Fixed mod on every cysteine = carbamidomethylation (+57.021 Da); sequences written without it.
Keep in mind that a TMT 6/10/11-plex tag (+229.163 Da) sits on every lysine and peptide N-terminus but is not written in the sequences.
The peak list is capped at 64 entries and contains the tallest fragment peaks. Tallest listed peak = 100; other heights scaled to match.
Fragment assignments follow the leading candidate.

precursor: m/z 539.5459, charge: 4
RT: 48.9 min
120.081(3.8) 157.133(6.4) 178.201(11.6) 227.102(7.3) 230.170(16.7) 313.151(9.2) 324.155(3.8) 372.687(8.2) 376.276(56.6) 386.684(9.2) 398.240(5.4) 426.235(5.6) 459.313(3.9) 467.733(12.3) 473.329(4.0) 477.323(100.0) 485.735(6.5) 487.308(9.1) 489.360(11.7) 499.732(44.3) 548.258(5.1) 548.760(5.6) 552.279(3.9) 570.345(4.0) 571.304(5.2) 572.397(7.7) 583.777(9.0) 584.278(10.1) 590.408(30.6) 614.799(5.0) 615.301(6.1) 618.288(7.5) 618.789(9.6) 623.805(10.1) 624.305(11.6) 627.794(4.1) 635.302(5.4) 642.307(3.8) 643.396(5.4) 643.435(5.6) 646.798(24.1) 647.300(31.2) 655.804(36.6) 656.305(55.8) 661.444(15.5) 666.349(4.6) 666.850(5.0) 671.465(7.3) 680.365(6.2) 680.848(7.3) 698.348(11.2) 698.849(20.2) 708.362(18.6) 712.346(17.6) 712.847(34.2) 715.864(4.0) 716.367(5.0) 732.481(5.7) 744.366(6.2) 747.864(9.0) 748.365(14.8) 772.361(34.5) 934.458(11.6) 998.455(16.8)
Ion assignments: 227.102 int. PE; 230.170 intact tag; 313.151 int. PASG; 324.155 int. PEP; 376.276 y1; 386.684 b5 2+; 426.235 int. PASGL; 459.313 y2-H2O; 477.323 y2; 499.732 b7 2+; 548.258 b8 2+; 548.760 b8 2+ M+1; 571.304 b4-CH4SO; 572.397 y3-H2O; 583.777 b9 2+; 584.278 b9 2+ M+1; 590.408 y3; 635.302 b4; 643.435 y4-H2O; 646.798 b11-H2O 2+; 647.300 b11-H2O 2+ M+1; 655.804 b11 2+; 656.305 b11 2+ M+1; 661.444 y4; 708.362 b5-CH4SO; 712.346 b12 2+; 732.481 y5; 744.366 a5; 747.864 b13 2+; 748.365 b13 2+ M+1; 772.361 b5; 934.458 b7-CH4SO; 998.455 b7
Best hit: SNM[Oxidation]GHPEPASGLAALTK - 99%
Modified residues: oxidation on M3 | Formula: C87[13C]8H157N23[15N]2O29S | Matched intensity: 71% | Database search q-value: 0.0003 | Protein: Fatty acid synthase (Fasn, P19096) | Residues: 327-343 | Observed mass: 2154.154 Da | Order taken from the database: S1-G4, P6-E7, S10-G11

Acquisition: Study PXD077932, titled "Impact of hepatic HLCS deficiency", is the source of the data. Source species: Mus musculus. The sample: run type: fraction series; material: liver; genotype: Hlcs floxed; time: 24 h fasted; tmt mix: eGFP-injected control and iCre-injected Hlcs liver knockout; fraction: 3. The proteins underwent trypsin digestion. Mass spectrometer: Orbitrap Fusion Lumos. Fragmentation method: HCD.